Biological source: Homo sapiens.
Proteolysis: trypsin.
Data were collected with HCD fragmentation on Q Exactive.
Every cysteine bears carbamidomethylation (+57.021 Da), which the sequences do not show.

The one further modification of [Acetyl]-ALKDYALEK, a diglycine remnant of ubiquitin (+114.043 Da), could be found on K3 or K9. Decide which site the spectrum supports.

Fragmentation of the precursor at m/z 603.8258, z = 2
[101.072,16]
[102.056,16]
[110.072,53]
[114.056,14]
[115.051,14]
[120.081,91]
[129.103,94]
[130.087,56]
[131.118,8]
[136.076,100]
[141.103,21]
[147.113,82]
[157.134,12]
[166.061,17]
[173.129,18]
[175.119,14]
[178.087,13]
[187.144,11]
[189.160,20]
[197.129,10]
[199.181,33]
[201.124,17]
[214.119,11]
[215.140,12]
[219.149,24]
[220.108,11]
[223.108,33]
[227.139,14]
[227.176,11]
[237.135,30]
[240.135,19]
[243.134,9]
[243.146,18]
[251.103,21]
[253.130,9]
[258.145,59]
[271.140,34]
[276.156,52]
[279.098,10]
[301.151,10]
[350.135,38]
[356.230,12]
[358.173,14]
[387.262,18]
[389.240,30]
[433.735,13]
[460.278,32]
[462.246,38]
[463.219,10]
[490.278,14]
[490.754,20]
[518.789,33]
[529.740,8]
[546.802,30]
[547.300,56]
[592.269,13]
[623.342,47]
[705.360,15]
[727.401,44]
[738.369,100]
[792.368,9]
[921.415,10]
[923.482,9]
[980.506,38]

Modification at K3 explains y1 at 147.113, y2 at 276.156 and y6 at 738.369; modification at K9 does not. The site of modification is K3; the peptide is [Acetyl]-ALK[GG]DYALEK.

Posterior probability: 99%
Fragment matches: imm(E) at 102.056, b1 at 114.056, y1-H2O at 129.103, y1-NH3 at 130.087, imm(Y) at 136.076, y1 at 147.113, b2 at 227.139, y2-H2O at 258.145, y2 at 276.156, int. DYA at 350.135, y3 at 389.240, y4 at 460.278, int. DYAL at 463.219, y7²⁺ at 490.754, y8²⁺ at 547.300, y5 at 623.342, y6 at 738.369, y7 at 980.506